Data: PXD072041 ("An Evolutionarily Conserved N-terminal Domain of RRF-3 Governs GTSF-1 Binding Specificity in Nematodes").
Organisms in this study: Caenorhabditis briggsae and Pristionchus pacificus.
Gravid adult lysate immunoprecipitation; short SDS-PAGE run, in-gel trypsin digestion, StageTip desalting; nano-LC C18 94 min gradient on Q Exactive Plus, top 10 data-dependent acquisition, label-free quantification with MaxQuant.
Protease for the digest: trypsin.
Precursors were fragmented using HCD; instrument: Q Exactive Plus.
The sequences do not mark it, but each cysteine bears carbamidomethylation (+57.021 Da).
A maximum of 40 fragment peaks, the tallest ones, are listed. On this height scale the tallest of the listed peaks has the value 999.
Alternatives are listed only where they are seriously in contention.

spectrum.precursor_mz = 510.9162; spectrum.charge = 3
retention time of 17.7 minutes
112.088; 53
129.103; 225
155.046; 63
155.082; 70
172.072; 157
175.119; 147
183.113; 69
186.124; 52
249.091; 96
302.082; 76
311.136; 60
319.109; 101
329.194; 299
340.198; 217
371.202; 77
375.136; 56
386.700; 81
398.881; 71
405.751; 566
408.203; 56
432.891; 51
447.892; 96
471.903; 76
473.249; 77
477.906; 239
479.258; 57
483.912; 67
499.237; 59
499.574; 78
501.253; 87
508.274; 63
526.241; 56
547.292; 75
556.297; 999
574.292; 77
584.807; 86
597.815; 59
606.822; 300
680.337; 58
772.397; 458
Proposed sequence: GNM(ox)TPGGKPTTGPGSR
How sure: 0.99
Formula: C61H103N21O23S
Calculated monoisotopic mass: 1529.7256 Da
Precursor mass error: +0.7 ppm
Explained intensity: 57%
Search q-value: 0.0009
Organism: Pristionchus pacificus
Precursor neutral mass: 1529.727 Da
Marked peaks: 175.119 (y(1)) | 473.249 (y(5)) | 574.292 (y(6)) | 772.397 (y(8)) | 386.700 (y(8)^2+) | 479.258 (y(10)^2+) | 556.297 (y(12)^2+) | 606.822 (y(13)^2+) | 680.337 (y(14)^2+) | 172.072 (b(2)) | 319.109 (b(3)) | 547.292 (y(12)-18^2+) | 597.815 (y(13)-18^2+) | 155.046 (b(2)-17) | 302.082 (b(3)-17) | 155.082 (PG internal) | 186.124 (GK internal) | 249.091 (M(ox)T internal) | 340.198 (PGGK internal) | 112.088 (imm R-17)